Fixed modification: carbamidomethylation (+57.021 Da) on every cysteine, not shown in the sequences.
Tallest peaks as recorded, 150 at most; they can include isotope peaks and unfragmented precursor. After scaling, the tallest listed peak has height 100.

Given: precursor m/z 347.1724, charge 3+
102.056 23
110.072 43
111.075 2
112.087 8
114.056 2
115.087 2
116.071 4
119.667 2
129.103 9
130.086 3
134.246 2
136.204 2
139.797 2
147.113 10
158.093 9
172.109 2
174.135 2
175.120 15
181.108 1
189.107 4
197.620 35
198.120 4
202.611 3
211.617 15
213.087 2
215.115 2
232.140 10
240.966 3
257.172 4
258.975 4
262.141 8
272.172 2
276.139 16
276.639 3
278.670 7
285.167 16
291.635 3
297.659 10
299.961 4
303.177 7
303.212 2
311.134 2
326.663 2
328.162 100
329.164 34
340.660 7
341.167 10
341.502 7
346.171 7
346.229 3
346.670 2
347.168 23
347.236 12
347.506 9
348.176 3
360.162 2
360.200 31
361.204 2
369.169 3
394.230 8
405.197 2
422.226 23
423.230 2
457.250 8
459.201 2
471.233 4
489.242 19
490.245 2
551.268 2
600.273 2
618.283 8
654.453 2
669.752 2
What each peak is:
m/z 175.120: y1 +R
m/z 232.140: y2 +G
m/z 303.177: y3 +A
m/z 360.200: y4 +G
m/z 489.242: y5 +E
m/z 618.283: y6 +E
m/z 285.167: b2 +RQ
m/z 422.226: b3 +H
m/z 211.617: b3++
m/z 551.268: b4 +E
m/z 276.139: b4++
m/z 340.660: b5++ +E
m/z 369.169: b6++ +G
m/z 158.093: y1-NH3
m/z 215.115: y2-NH3
m/z 471.233: y5-H2O
m/z 600.273: y6-H2O
m/z 405.197: b3-NH3
m/z 202.611: b3-H2O++
m/z 360.162: b6-H2O++
m/z 257.172: a2
m/z 394.230: a3
m/z 341.167: precursor-H2O+++
m/z 102.056: immonium E
m/z 110.072: immonium H
m/z 112.087: immonium R-NH3
m/z 111.075: immonium H isotope
m/z 276.639: b4++ isotope
m/z 341.502: precursor-H2O+++ isotope
m/z 361.204: y4 isotope
m/z 423.230: b3 isotope
m/z 490.245: y5 isotope
Putative peptide: RQHEEGAGR (very high)
Modifications: none; Formula: C40H66N18O15; Share of listed intensity explained: 48%; Bond coverage: 7 of 8; Order not fixed by the main ion series: R1-Q2

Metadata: Sample origin: Homo sapiens. Digestion: trypsin. Tandem mass spectra were obtained by HCD.